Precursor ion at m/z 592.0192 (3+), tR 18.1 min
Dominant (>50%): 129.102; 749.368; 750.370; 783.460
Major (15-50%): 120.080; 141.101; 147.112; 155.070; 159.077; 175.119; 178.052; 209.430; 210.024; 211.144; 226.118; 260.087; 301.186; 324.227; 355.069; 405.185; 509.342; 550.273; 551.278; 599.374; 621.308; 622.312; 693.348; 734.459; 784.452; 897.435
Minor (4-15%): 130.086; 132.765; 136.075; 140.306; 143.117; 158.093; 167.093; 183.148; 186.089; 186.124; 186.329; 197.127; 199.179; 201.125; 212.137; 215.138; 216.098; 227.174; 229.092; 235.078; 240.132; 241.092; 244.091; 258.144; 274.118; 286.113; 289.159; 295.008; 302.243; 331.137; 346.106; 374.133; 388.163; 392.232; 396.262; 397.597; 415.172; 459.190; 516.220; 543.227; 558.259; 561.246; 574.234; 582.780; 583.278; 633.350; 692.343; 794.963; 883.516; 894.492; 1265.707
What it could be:
1. [Carbamidomethyl]-KPIIPQKEPSPLLEK, probability 60%
2. K[Carbamidomethyl]PIIPQKEPSPLLEK, probability 30%
Fragment assignments (top candidate): 783.460 y7 | 129.102 y1-18 | 147.112 y1 | 509.342 b4 | 734.459 b6 | 599.374 y5 | 1265.707 y11 | 258.144 y2-18 | 633.350 y11^2 | 186.124 b1 | 396.262 b3 | 392.232 y7^2 | 794.963 y14^2 | 894.492 y8-18 | 130.086 y1-17

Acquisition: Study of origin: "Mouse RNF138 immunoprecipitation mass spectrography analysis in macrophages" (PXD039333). Taxon: Mus musculus. The study asks how the E3 ubiquitin ligase RNF138 negatively regulates the inflammatory innate response in macrophages, looking for its interaction partners such as SMARCC1. RNF138 co-immunoprecipitates from mouse RAW264.7 macrophage cells were analysed in three replicates by mass spectrometry. The sample: strain: RAW264.7; material: macrophage cells; extract: co-immunoprecipitate, in-gel tryptic digest. Enzyme: trypsin. Measured on Q Exactive HF (HCD).